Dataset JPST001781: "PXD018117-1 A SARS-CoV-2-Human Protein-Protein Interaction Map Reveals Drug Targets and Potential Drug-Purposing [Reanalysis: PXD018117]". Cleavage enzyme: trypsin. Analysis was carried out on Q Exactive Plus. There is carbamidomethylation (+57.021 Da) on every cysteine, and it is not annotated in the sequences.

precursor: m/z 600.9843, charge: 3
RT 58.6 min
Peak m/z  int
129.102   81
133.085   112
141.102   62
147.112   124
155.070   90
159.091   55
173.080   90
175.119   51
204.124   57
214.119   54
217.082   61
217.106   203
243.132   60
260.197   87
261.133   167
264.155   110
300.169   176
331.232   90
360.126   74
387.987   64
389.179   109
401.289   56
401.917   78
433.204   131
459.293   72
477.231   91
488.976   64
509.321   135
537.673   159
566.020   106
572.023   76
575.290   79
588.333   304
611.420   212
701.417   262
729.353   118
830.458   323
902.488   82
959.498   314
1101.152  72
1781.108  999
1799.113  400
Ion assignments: y1 (147.112), y2 (260.197), y3 (331.232), y4 (459.293), y5 (588.333), y6 (701.417), y7 (830.458), y8 (959.498), b2 (300.169), b6 (729.353), y1-H2O (129.102), immonium W (159.091)
Putative peptide: IWVNSELEEIEQALK (confident)
Formula: C81H129N19O27
Mass error: +0.3 ppm
Explained intensity: 33%
Measured neutral mass: 1799.931 Da